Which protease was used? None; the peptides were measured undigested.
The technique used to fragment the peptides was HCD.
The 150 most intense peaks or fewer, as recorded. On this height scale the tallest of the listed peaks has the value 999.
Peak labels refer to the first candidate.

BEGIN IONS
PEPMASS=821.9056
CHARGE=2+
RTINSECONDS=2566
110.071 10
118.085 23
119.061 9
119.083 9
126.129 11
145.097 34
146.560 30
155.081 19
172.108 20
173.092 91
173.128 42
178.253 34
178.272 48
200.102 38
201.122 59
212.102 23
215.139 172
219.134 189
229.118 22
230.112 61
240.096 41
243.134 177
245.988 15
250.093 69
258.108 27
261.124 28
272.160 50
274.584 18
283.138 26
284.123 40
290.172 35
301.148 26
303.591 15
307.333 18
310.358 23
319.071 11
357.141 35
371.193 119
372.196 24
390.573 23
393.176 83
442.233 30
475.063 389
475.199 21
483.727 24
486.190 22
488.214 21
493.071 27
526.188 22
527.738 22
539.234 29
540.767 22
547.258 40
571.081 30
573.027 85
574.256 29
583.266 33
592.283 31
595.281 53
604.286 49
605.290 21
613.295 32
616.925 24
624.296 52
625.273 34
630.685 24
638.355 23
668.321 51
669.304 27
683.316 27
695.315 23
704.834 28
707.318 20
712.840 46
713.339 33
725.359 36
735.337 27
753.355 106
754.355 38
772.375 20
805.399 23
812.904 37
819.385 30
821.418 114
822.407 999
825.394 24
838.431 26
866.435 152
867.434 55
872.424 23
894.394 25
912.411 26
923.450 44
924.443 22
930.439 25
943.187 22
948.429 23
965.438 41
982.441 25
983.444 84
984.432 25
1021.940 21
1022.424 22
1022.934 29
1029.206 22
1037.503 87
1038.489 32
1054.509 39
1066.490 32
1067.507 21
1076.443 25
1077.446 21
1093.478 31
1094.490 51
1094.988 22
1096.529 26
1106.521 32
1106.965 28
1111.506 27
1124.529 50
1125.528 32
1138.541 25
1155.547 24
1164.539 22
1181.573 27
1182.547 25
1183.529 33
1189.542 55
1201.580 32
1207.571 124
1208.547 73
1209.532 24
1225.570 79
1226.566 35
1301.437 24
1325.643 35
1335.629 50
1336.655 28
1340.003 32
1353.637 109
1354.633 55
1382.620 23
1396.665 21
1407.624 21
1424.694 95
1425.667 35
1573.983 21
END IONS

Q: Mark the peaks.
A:
y1+ 118.085
y2+ 219.134
y3+ 290.172
y12+ 1201.580
b2+ 243.134
b3+ 371.193
b4+ 442.233
b7+ 753.355
b8+ 866.435
b9+ 923.450
b10+ 1037.503
b11+ 1124.529
b12+ 1225.570
b12++ 613.295
b13+ 1353.637
b14+ 1424.694
b14++ 712.840
y2-H2O+ 201.122
y3-H2O+ 272.160
y11-H2O+ 1096.529
y12-H2O++ 592.283
b7-H2O+ 735.337
b11-H2O+ 1106.521
b12-H2O+ 1207.571
b12-NH3+ 1208.547
b12-H2O++ 604.286
b13-H2O+ 1335.629
b13-H2O++ 668.321
a2+ 215.139
a7+ 725.359
a13+ 1325.643
precursor-H2O++ 812.904
AT-CO internal 145.097
AT-H2O internal 155.081
QA-CO internal 172.108
AT internal 173.092
QA internal 200.102
TQ-H2O internal 212.102
TQ internal 230.112
EQ-H2O internal 240.096
EQ internal 258.108
TQA-H2O internal 283.138
TQA internal 301.148
imm. H 110.071
b3+ 13C 372.196
b14++ 13C 713.339
b7+ 13C 754.355
b8+ 13C 867.434
b11+ 13C 1125.528
b12+ 13C 1226.566
b13+ 13C 1354.633

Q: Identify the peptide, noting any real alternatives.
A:
1. LEQASSHIGNSTQATV, 0.99

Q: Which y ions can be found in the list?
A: y1, y2, y3 and y12.

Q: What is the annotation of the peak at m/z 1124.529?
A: The m/z 1124.529 peak is b11+, meaning the first 11 residues (LEQASSHIGNS), charge 1+.

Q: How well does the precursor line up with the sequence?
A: Since the calculated m/z is 821.9052, the error works out to +0.5 ppm.